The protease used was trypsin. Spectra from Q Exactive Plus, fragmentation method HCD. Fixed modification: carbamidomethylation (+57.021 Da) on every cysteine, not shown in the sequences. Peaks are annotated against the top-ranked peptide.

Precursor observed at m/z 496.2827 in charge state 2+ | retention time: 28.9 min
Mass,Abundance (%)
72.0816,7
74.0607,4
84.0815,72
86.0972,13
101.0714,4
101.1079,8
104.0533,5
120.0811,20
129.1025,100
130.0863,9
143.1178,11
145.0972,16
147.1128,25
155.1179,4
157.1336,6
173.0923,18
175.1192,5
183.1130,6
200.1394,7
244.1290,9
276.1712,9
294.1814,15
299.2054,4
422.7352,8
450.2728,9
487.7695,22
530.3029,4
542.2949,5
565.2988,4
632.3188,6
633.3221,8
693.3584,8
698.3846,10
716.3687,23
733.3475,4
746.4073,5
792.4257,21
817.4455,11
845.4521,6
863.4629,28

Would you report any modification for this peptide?
None.

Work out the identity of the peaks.
129.10 y(1)-H2O, 84.08 imm K-NH3, 863.46 y(8), 147.11 y(1), 487.77 parent-NH3(2+), 792.43 y(7), 120.08 imm F, 294.18 y(2), 698.38 b(7), 450.27 y(4), 130.09 y(1)-NH3, 276.17 y(2)-H2O, 693.36 y(6), 101.11 a(1), 72.08 imm V, 200.14 b(2), 183.11 b(2)-NH3, 845.45 b(8), 542.29 b(5), 565.30 y(5), 299.21 b(3), 101.07 imm Q

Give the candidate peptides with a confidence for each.
* KAVQDGVFK: 99%

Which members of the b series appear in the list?
b2, b3, b5, b7 and b8.

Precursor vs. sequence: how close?
The calculated m/z is 496.2822, so the error is +1.0 ppm.

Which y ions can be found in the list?
y1, y2, y4, y5, y6, y7 and y8.

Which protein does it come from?
40S ribosomal protein S3 (WBGene00114199, A0A454XWB4, Pristionchus pacificus), residues 12 to 20.